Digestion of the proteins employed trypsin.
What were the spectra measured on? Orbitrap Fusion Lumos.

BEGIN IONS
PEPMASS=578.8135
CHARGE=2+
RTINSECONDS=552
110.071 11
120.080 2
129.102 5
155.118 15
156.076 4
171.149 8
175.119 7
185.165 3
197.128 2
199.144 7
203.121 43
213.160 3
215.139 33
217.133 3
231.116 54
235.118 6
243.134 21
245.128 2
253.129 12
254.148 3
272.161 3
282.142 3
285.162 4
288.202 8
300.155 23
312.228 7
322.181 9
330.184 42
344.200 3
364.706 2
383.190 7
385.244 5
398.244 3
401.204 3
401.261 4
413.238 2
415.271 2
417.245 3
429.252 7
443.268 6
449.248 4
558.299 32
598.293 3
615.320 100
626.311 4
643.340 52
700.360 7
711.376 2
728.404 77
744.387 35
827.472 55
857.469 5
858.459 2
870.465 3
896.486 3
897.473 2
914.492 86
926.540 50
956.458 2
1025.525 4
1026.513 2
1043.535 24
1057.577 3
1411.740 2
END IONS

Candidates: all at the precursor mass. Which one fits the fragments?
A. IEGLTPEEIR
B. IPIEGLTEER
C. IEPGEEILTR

IEGLTPEEIR, listed as A.

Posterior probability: 99%
Annotation: y1 175.119; y2 288.202; y3 417.245; y5 643.340; y6 744.387; y7 857.469; y8 914.492; y9 1043.535; b2 243.134; b3 300.155; b4 413.238; y5-NH3 626.311; y8-H2O 896.486; y8-NH3 897.473; y9-H2O 1025.525; y9-NH3 1026.513; b3-H2O 282.142; a2 215.139; a3 272.161; a4 385.244; internal-EGLT 401.204